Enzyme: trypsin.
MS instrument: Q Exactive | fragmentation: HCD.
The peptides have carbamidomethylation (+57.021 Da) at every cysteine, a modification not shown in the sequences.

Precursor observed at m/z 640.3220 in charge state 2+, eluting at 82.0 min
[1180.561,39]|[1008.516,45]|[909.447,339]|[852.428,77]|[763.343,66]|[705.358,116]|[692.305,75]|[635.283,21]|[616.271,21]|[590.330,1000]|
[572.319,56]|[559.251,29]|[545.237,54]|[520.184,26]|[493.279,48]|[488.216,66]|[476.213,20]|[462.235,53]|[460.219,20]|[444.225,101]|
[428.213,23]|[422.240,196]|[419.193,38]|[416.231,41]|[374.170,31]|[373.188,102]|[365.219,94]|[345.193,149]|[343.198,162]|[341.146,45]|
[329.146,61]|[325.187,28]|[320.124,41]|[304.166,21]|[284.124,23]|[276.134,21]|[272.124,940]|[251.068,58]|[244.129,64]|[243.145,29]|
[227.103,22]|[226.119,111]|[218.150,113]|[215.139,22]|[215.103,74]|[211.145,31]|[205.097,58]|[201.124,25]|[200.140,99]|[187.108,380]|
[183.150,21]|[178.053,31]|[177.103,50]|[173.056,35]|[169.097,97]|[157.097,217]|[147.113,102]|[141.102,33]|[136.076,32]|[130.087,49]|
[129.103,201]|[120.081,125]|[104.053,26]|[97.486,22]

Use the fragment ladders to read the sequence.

In neutral form, the 2+ precursor at m/z 640.3220 has a mass of 1278.629 Da.

Take water plus a proton (19.018) as the start and read the y series from the C-terminus:
y1 147.113: +128.095 = K
y2 218.150: +71.037 = A
y3 365.219: +147.069 = F
y4 422.240: +57.021 = G
y5 493.279: +71.039 = A
y6 590.330: +97.051 = P
y7 705.358: +115.028 = D
y8 852.428: +147.070 = F
y9 909.447: +57.019 = G
y10 1008.516: +99.069 = V
y12 1180.561: +172.045 = a gap that could be D + G
Remaining mass between the last y ion and MH+: 99.08 = V

The b-ion series, read from the N-terminus, with a start of 1.007 (one proton):
b? 157.097: +156.090 = a gap that could be R, or G + V
b? 272.124: +115.027 = D
b? 428.213: +156.089 = a gap that could be R, or G + V

From b 157.097, y 1180.561 and the neutral mass: 57.01 = G

The matched sequence, VGDVGFDPAGFAK, has a theoretical mass of 1278.624 Da.

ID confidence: 99%
Peak labels: F immonium 120.081; a2 129.103; y1-NH3 130.087; int PA-CO 141.102; y1 147.113; b2 157.097; int PA 169.097; int GD 173.056; int GF-CO 177.103; int DV-CO 187.108; y2-H2O 200.140; y2-NH3 201.124; int GF 205.097; int DV 215.103; y2 218.150; int PAG 226.119; a3 244.129; b3 272.124; int AGF 276.134; int DPA 284.124; int VGF 304.166; int GFD 320.124; int GDVG 329.146; int DPAG 341.146; y3 365.219; int PAGF 373.188; int DVGF 419.193; y4 422.240; b5 428.213; int PAGFA 444.225; y5 493.279; y6 590.330; y7 705.358; y8 852.428; y9 909.447; y10 1008.516; y12 1180.561